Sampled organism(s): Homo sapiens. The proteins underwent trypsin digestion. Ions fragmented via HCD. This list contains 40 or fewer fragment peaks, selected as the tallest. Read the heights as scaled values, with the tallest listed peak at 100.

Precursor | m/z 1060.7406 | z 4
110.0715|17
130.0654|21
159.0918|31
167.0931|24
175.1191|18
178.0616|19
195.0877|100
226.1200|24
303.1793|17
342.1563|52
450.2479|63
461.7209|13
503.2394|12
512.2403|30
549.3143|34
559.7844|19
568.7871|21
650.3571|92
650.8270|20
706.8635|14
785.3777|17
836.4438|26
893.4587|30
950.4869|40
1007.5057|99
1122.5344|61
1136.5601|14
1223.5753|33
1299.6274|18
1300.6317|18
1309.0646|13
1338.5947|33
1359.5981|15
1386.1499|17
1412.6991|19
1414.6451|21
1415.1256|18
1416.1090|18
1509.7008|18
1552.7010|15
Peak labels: 175.12: y1+ +R, 303.18: y2+ +Q, 450.25: y3+ +F, 549.31: y4+ +V, 650.36: y5+ +T, 836.44: y6+ +W, 893.46: y7+ +G, 950.49: y8+ +G, 1007.51: y9+ +G, 1122.53: y10+ +D, 1223.58: y11+ +T, 1338.59: y12+ +D, 1414.65: y24++, 1552.70: y26++ +YL, 195.09: b2+ +GH, 342.16: b3+ +F, 785.38: b7+, 461.72: b8++ +H, 512.24: b9++ +T, 1136.56: b10+ +I, 568.79: b10++, 1299.63: b11+ +Y, 1412.70: b12+ +L, 706.86: b12++, 503.24: b9-H2O++, 559.78: b10-H2O++, 167.09: a2+, 110.07: imm(H), 159.09: imm(W), 1300.63: b11+ isotope
Best hit: GHFLSGWHTIYLP(ox)DC(cam)RPLTVLC(cam)DM(ox)DTDGGGWTVFQR, speculative or GHFLSGWHTIYLPDC(cam)RP(ox)LTVLC(cam)DM(ox)DTDGGGWTVFQR, speculative or GHFLSGWHTIYLP(ox)DC(cam)RP(ox)LTVLC(cam)DMDTDGGGWTVFQR, speculative
The site of the modification is ambiguous.
Neutral mass: 4238.933 Da